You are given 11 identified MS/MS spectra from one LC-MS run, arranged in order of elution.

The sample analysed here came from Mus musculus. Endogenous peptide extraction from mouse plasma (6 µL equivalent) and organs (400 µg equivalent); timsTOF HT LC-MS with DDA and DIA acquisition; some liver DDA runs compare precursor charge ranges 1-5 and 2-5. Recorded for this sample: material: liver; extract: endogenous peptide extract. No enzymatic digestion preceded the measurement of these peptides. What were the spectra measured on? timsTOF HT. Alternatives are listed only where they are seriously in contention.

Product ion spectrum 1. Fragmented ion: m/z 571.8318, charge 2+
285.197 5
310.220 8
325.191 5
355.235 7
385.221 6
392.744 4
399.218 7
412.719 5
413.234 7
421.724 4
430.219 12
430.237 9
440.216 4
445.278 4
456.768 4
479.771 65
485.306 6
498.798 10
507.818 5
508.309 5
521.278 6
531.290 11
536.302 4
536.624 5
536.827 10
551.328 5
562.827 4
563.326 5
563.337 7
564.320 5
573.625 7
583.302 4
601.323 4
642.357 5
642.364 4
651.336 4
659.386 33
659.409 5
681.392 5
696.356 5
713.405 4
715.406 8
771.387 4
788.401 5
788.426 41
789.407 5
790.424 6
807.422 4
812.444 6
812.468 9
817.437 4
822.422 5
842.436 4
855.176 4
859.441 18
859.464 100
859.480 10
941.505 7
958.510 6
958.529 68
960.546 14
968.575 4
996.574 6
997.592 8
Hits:
1. AIVAEKRDLQ 99%
Modifications: none | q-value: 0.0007 | From protein: Leucine-rich PPR motif-containing protein, mitochondrial (Lrpprc, Q6PB66)
Peak identities:
m/z 531.290: y4
m/z 659.386: y5
m/z 788.426: y6
m/z 859.464: y7
m/z 430.237: y7(2+)
m/z 958.529: y8
m/z 479.771: y8(2+)
m/z 355.235: b4
m/z 996.574: b9
m/z 498.798: b9(2+)
m/z 642.357: y5-NH3
m/z 842.436: y7-NH3
m/z 421.724: y7-NH3(2+)
m/z 941.505: y8-NH3
m/z 562.827: precursor-H2O(2+)
m/z 385.221: int(RDL)
m/z 563.326: precursor-H2O(2+) M+1

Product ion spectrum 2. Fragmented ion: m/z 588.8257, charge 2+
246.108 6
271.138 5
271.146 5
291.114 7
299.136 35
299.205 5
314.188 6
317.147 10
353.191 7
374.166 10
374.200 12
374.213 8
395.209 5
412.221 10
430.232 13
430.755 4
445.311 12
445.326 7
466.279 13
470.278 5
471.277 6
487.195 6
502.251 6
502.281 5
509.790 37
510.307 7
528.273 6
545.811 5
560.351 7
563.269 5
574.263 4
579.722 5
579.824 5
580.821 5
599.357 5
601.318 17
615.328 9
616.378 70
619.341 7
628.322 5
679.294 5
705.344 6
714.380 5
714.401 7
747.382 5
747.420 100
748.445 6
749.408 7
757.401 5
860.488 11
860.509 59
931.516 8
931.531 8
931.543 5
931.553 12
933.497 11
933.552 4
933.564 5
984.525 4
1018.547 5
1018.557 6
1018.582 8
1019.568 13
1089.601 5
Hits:
1. SASAIMGNAKVK 99%
Modifications: none | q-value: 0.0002
Peak identities:
m/z 445.311: y4
m/z 616.378: y6
m/z 747.420: y7
m/z 374.213: y7(2+)
m/z 860.509: y8
m/z 430.755: y8(2+)
m/z 931.543: y9
m/z 466.279: y9(2+)
m/z 1018.582: y10
m/z 509.790: y10(2+)
m/z 1089.601: y11
m/z 246.108: b3
m/z 317.147: b4
m/z 430.232: b5
m/z 599.357: y6-NH3
m/z 299.136: b4-H2O
m/z 412.221: b5-H2O
m/z 579.824: precursor-H2O(2+)

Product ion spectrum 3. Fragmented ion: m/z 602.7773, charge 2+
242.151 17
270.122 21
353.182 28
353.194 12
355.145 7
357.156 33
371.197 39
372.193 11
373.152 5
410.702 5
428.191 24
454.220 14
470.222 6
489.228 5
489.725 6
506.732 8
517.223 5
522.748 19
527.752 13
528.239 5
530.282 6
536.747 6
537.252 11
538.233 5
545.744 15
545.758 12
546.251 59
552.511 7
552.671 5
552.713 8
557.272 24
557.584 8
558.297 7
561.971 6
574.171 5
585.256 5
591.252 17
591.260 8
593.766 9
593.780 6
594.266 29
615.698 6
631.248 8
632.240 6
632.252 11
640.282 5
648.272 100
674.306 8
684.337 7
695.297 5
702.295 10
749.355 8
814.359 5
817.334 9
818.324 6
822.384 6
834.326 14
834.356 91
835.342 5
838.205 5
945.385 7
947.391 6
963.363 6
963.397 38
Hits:
1. [Acetyl]-AKEWGYASHN 99%
Modifications: acetylation on the N-terminus | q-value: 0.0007 | From protein: Carbonic anhydrase 3 (Ca3, P16015)
Peak identities:
m/z 270.122: y2
m/z 357.156: y3
m/z 428.191: y4
m/z 591.252: y5
m/z 648.272: y6
m/z 834.356: y7
m/z 963.397: y8
m/z 546.251: y9(2+)
m/z 242.151: b2
m/z 371.197: b3
m/z 557.272: b4
m/z 536.747: b9(2+)
m/z 631.248: y6-NH3
m/z 817.334: y7-NH3
m/z 945.385: y8-H2O
m/z 537.252: y9-H2O(2+)
m/z 353.182: b3-H2O
m/z 528.239: b9-NH3(2+)
m/z 593.766: precursor-H2O(2+)
m/z 594.266: precursor-NH3(2+)
m/z 373.152: int(EWG)

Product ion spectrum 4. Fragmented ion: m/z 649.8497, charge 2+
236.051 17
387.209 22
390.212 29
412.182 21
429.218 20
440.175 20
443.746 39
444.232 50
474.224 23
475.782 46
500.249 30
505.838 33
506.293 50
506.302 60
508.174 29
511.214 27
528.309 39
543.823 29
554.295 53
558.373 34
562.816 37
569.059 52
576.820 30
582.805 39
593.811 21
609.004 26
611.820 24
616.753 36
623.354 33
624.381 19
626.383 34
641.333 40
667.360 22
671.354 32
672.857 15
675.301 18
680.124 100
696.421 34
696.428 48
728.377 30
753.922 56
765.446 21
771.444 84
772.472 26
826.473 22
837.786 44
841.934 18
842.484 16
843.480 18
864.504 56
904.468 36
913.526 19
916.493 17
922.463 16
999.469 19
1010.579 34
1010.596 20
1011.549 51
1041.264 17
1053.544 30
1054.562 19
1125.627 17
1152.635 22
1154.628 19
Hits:
1. SSNPAAFKHLVQ 99%
Modifications: none | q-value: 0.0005 | From protein: Urocanate hydratase (Uroc1, Q8VC12)
Peak identities:
m/z 624.381: y5
m/z 771.444: y6
m/z 842.484: y7
m/z 913.526: y8
m/z 1010.579: y9
m/z 562.816: y10(2+)
m/z 675.301: b7
m/z 1053.544: b10
m/z 1152.635: b11
m/z 576.820: b11(2+)
m/z 554.295: y10-NH3(2+)
m/z 440.175: b5-NH3
m/z 511.214: b6-NH3
m/z 922.463: b9-H2O
m/z 641.333: precursor-NH3(2+)

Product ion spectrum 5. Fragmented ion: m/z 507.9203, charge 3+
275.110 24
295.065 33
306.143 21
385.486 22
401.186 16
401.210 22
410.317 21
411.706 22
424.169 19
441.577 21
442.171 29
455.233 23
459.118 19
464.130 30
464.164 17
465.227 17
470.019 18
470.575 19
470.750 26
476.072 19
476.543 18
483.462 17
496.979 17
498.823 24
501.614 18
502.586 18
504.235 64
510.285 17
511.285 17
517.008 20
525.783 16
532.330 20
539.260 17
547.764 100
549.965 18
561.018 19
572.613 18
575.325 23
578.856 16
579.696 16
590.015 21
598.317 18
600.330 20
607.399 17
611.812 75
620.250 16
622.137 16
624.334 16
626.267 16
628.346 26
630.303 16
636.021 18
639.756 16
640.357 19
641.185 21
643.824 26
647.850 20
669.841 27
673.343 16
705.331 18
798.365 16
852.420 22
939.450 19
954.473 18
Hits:
1. [Acetyl]-AWKSGGASHSELIH 90%
Modifications: acetylation on the N-terminus | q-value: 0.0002 | From protein: Protein-L-isoaspartate(D-aspartate) O-methyltransferase (Pcmt1, P23506)
Peak identities:
m/z 511.285: y4
m/z 598.317: y5
m/z 411.706: y7(2+)
m/z 547.764: y11(2+)
m/z 611.812: y12(2+)

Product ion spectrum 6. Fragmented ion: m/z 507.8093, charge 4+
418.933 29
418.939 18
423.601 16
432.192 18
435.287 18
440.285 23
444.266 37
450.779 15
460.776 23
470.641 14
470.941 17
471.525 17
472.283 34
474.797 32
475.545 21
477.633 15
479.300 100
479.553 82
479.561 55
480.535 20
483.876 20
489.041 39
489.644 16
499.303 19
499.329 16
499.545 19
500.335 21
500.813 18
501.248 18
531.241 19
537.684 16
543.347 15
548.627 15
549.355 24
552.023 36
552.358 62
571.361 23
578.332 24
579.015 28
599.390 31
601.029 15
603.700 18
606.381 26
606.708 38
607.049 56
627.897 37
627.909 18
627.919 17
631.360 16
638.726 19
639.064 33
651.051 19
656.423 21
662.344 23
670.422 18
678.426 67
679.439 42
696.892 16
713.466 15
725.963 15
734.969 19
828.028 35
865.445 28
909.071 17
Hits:
1. NPYGKITGTVKRKLPSRL 99%
Modifications: none | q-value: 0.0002 | From protein: Uricase (Uox, P25688)
Peak identities:
m/z 472.283: y4
m/z 713.466: y6
m/z 435.287: y7(2+)
m/z 499.329: y8(2+)
m/z 599.390: y10(2+)
m/z 627.909: y11(2+)
m/z 418.939: y11(3+)
m/z 678.426: y12(2+)
m/z 734.969: y13(2+)
m/z 552.023: y15(3+)
m/z 909.071: y16(2+)
m/z 606.381: y16(3+)
m/z 638.726: y17(3+)
m/z 479.300: y17(4+)
m/z 432.192: b4
m/z 725.963: y13-H2O(2+)
m/z 479.553: y17(4+) M+1
m/z 552.358: y15(3+) M+1
m/z 639.064: y17(3+) M+1

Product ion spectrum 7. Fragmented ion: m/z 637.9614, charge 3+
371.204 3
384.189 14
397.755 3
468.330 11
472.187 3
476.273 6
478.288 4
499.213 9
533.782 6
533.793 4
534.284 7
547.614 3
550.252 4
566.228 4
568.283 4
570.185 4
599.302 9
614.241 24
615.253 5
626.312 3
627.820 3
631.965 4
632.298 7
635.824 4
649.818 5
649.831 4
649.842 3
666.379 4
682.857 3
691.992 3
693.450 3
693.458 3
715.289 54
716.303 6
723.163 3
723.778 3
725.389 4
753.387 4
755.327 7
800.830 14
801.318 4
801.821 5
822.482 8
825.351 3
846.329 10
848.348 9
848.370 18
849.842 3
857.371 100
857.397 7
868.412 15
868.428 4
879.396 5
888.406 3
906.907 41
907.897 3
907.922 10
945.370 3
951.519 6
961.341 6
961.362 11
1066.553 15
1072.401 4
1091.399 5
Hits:
1. VVIRPQEEDMTDDLDH 99%
Modifications: none | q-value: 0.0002 | From protein: Glycine N-acyltransferase-like protein Keg1 (Keg1, Q9DCY0)
Peak identities:
m/z 384.189: y3
m/z 499.213: y4
m/z 614.241: y5
m/z 715.289: y6
m/z 846.329: y7
m/z 961.362: y8
m/z 800.830: y13(2+)
m/z 857.371: y14(2+)
m/z 906.907: y15(2+)
m/z 468.330: b4
m/z 693.450: b6
m/z 822.482: b7
m/z 951.519: b8
m/z 476.273: b8(2+)
m/z 1066.553: b9
m/z 533.782: b9(2+)
m/z 599.302: b10(2+)
m/z 649.818: b11(2+)
m/z 1072.401: y9-H2O
m/z 848.370: y14-H2O(2+)
m/z 631.965: precursor-H2O(3+)
m/z 632.298: precursor-NH3(3+)
m/z 534.284: b9(2+) M+1

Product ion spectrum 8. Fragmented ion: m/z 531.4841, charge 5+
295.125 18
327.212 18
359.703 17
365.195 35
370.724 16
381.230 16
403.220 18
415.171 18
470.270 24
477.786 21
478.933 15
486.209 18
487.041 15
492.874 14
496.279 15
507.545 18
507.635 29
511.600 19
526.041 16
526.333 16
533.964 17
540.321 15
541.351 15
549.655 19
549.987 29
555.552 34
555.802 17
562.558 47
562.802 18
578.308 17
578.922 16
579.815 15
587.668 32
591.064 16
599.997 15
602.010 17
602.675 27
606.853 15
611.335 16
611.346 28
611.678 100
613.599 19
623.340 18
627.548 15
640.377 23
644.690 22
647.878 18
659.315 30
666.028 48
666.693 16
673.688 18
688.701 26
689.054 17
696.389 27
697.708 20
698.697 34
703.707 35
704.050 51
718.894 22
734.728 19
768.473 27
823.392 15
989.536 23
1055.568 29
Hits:
1. NIKNVAKTANKDHLVNAYNHLFE 90%
Modifications: none | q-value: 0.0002 | From protein: Peptidyl-prolyl cis-trans isomerase FKBP3 (Fkbp3, Q62446)
Peak identities:
m/z 295.125: y2
m/z 659.315: y5
m/z 470.270: b4
m/z 640.377: b6
m/z 768.473: b7
m/z 478.933: b13(3+)
m/z 549.655: b15(3+)
m/z 587.668: b16(3+)
m/z 611.346: b17(3+)
m/z 703.707: b19(3+)
m/z 623.340: b6-NH3
m/z 989.536: b18-NH3(2+)
m/z 549.987: b15(3+) M+1

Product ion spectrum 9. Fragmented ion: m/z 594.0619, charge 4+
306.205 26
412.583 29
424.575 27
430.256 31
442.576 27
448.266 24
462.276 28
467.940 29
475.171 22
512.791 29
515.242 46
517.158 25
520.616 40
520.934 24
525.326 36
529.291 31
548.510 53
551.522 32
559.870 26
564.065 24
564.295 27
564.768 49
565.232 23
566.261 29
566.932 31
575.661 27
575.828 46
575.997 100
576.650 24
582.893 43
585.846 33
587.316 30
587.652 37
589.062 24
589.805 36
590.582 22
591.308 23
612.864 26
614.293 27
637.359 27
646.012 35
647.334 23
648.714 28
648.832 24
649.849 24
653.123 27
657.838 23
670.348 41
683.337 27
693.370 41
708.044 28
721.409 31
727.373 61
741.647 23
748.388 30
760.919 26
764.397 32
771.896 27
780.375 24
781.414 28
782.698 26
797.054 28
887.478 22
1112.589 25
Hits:
1. [Acetyl]-SGRVGDLSPKQEEALAKFREN 90%
Modifications: acetylation on the N-terminus | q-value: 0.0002 | From protein: SEC14-like protein 2 (Sec14l2, Q99J08)
Peak identities:
m/z 693.370: y5
m/z 764.397: y6
m/z 520.616: y13(3+)
m/z 587.316: y15(3+)
m/z 614.293: b6
m/z 727.373: b7
m/z 648.832: b12(2+)
m/z 771.896: y13-NH3(2+)
m/z 1112.589: b20-NH3(2+)
m/z 589.805: precursor-NH3(4+)
m/z 587.652: y15(3+) M+1

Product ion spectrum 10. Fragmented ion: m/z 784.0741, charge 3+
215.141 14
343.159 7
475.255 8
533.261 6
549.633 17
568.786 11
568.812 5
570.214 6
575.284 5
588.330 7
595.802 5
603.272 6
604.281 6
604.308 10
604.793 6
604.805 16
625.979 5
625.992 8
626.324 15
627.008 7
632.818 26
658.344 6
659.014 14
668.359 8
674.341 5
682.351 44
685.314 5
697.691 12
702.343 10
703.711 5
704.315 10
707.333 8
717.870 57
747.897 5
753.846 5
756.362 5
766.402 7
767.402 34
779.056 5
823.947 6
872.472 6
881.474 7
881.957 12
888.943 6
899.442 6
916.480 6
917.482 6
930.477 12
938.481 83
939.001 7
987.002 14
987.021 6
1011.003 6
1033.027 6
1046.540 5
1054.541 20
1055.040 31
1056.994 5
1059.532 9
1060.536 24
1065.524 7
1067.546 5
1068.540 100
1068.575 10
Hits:
1. TKAVEHADGGVAAGVAVLDNPYPV 99%
Modifications: none | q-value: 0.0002
Peak identities:
m/z 215.141: y2
m/z 475.255: y4
m/z 704.315: y6
m/z 916.480: y8
m/z 1065.524: b11
m/z 533.261: b11(2+)
m/z 568.786: b12(2+)
m/z 604.308: b13(2+)
m/z 632.818: b14(2+)
m/z 682.351: b15(2+)
m/z 717.870: b16(2+)
m/z 767.402: b17(2+)
m/z 823.947: b18(2+)
m/z 938.481: b20(2+)
m/z 987.002: b21(2+)
m/z 1068.540: b22(2+)
m/z 899.442: y8-NH3
m/z 1068.575: y10-H2O
m/z 595.802: b13-NH3(2+)
m/z 1059.532: b22-H2O(2+)
m/z 343.159: int(LDN)
m/z 917.482: y8 M+1

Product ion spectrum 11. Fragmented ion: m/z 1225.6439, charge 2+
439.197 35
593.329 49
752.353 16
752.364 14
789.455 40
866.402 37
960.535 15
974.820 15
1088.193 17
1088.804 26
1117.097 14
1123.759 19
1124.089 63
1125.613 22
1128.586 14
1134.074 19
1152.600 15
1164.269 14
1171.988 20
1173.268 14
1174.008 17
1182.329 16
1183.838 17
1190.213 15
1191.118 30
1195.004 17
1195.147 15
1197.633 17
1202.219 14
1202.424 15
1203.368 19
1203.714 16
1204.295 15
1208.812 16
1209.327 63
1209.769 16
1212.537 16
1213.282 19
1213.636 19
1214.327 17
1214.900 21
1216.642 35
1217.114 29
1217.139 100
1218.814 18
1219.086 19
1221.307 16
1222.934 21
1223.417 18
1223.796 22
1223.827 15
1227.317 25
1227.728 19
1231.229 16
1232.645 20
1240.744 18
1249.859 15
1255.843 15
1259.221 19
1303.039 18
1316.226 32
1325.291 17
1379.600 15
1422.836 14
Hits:
1. QYFALENPGTIRVGDPVYLLGQ 90%
Modifications: none | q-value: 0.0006 | From protein: Mitochondrial amidoxime-reducing component 1 (Mtarc1, Q9CW42)
Peak identities:
m/z 593.329: y5
m/z 789.455: y7
m/z 439.197: b3
m/z 752.364: b6
m/z 866.402: b7
m/z 1124.089: b20(2+)
m/z 1152.600: b21(2+)
m/z 1216.642: precursor-H2O(2+)
m/z 1217.114: precursor-NH3(2+)